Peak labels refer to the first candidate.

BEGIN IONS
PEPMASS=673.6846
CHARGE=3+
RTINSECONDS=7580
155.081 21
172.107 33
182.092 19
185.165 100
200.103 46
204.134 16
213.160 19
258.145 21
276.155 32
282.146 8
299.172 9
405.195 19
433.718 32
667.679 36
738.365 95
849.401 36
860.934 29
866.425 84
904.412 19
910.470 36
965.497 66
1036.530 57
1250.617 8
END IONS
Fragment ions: 276.155 [y2 +EK]; 405.195 [y3 +E]; 738.365 [y6 +SFV]; 866.425 [y7 +Q]; 433.718 [y7^2]; 965.497 [y8 +V]; 1036.530 [y9 +A]; 1250.617 [y11 +DV]; 860.934 [y16^2]; 910.470 [y17^2 +V]; 200.103 [b2 +QA]; 299.172 [b3 +V]; 258.145 [y2-H2O]; 849.401 [y7-NH3]; 182.092 [b2-H2O]; 282.146 [b3-NH3]; 172.107 [a2]; 667.679 [parent-H2O^3]
Top hit: QAVGGVEKDVAVQSFVEEK (0.99)
Mass error: -0.0 ppm | Cleavages seen: 9 of 18 | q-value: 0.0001 | From protein: Protein translocase subunit SecD (secD, Q88PL5) | Taxon: Pseudomonas putida | Neutral mass: 2018.032 Da | Residues whose order the peaks leave open: Q1-A2, G4-K8, D9-V10, S14-V16, E18-K19

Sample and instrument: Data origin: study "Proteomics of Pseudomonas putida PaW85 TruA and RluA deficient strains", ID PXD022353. Source organism: Pseudomonas putida KT2440. Sample conditions: strain: PaW85 (KT2440 isogenic); material: whole cells; genotype: truA deletion; medium: M9 glucose + casamino acids; time: mid-log phase. Digestion of the proteins employed trypsin. For these measurements the instrument was LTQ Orbitrap XL.